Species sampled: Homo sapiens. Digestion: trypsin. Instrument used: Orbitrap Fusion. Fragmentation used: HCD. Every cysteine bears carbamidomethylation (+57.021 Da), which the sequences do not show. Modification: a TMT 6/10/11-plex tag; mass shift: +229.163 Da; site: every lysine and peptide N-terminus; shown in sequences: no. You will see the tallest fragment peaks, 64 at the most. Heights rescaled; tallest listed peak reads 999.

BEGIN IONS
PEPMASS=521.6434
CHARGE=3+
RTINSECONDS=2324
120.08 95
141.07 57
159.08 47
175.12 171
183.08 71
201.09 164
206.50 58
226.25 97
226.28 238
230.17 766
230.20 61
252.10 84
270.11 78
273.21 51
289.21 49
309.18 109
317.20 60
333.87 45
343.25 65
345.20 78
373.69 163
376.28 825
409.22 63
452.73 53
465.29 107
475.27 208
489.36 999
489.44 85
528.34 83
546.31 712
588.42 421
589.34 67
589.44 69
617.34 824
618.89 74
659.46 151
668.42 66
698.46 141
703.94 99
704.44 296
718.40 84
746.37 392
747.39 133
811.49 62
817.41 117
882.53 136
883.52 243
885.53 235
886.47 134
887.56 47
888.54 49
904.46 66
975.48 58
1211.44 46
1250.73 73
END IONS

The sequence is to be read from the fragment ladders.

The neutral mass calculated from the precursor m/z 521.6434 and charge 3+ is 1561.908 Da.

y series from the C-terminal end, starting value H2O + H+ (19.018):
y1 376.28: +357.26 = K(+229.16)
y2 489.36: +113.08 = L/I
y3 588.42: +99.06 = V
y4 659.46: +71.04 = A
Whole peptide (MH+) minus the last y ion: 903.46 = unidentified residues

Starting from a proton (1.007), the b series reads from the N-terminus:
b1 317.20: +316.19 = S with the terminal +229.16
b3 475.27: +158.07 = maybe A + S, or G + T; order not shown
b4 546.31: +71.04 = A
b5 617.34: +71.03 = A
b7 817.41: +200.07 = maybe A + E; order not shown
b9 975.48: +158.07 = maybe A + S, or G + T; order not shown
Going from the last b ion to the whole peptide (MH+ minus water): 569.43 = unidentified residues

The complement of y 659.46 lies 87.05 from b 817.41: S

The steps fix S[158.07 Da]AA[200.07 Da]SAVLK, where a mass stands for residues that they leave open. L is written for L/I.

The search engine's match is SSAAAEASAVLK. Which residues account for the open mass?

The gap of 158.07 is SA, calculated 158.069.
The gap of 200.07 is EA, calculated 200.080.
The whole peptide comes to 1561.908 Da, against 1561.908 measured.

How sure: 99%
Identified fragments: 489.36 (y2); 376.28 (y1); 617.34 (b5); 230.17 (whole tag); 546.31 (b4); 588.42 (y3); 475.27 (b3); 201.09 (int AE); 659.46 (y4); 817.41 (b7); 183.08 (int AE-H2O); 904.46 (b8); 317.20 (b1); 975.48 (b9); 141.07 (int SA-H2O); 289.21 (a1); 159.08 (int SA)